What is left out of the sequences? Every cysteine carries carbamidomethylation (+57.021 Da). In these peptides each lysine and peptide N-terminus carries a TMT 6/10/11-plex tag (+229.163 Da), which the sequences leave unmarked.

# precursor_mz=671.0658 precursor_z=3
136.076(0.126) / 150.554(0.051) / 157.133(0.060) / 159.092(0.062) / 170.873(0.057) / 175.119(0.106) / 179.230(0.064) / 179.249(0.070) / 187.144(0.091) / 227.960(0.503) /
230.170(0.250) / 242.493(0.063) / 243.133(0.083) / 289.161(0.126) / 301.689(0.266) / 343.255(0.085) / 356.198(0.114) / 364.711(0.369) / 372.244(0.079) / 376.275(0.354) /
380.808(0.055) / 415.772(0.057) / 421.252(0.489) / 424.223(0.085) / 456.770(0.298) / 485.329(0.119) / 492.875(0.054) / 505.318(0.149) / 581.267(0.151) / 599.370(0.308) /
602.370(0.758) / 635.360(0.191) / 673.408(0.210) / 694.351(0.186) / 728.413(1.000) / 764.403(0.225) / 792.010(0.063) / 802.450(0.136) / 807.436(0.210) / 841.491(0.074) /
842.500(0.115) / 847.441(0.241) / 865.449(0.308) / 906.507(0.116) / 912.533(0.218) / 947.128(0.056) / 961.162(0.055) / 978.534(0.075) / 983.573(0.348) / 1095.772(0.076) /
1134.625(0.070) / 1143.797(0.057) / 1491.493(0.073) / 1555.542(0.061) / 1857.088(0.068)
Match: AAINELAAIIEAPEK
Confidence: confident
PTMs: only the fixed ones
Elemental formula: C85[13C]8H157N19[15N]2O27
Calculated monoisotopic mass: 2010.1767 Da
Mass error: -0.6 ppm
Cleavages seen: 12 of 14
Protein match: Protein mini spindles (msps, Q9VEZ3)
Protein positions: 1618-1632
Order not fixed by the main ion series: A1-A2
Peaks accounted for:
| m/z | ion |
|---|---|
| 230.17 | cleaved tag |
| 243.13 | internal EL |
| 301.69 | y3 2+ |
| 372.24 | b2 |
| 376.28 | y1 |
| 485.33 | b3 |
| 505.32 | y2 |
| 599.37 | b4 |
| 602.37 | y3 |
| 673.41 | y4 |
| 728.41 | b5 |
| 802.45 | y5 |
| 841.49 | b6 |
| 912.53 | b7 |
| 983.57 | b8 |

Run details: The sample was taken from Drosophila melanogaster. Recorded for this sample: material: embryos; time: 18-24 h after egg laying; extract: anti-HA immunoprecipitation; mixed conditions: BRWD3-HA IP and Oregon-R control IP, 3 replicates each. Digest: trypsin. MS2 spectra: HCD, acquired on Orbitrap Fusion.